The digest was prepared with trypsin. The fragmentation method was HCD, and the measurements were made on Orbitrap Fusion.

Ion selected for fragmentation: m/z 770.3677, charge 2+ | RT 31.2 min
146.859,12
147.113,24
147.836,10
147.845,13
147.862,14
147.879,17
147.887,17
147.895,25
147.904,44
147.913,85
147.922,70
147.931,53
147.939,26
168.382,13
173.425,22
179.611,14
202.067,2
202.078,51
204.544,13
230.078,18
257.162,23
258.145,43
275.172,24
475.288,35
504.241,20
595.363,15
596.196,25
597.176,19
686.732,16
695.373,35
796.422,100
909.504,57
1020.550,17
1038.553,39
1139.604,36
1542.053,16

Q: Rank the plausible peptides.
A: {"DNGNTEITGYTVQK": "high"}

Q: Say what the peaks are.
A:
796.422,y_7
909.504,y_8
258.145,y_2-17
1038.553,y_9
1139.604,y_10
695.373,y_6
475.288,y_4
275.172,y_2
147.113,y_1
257.162,y_2-18
230.078,b_2

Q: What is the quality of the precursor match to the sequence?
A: The calculated value is m/z 770.3679, and the resulting error is -0.3 ppm.

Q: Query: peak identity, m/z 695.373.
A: The m/z 695.373 peak is y_6, meaning the last 6 residues (GYTVQK), charge 1+.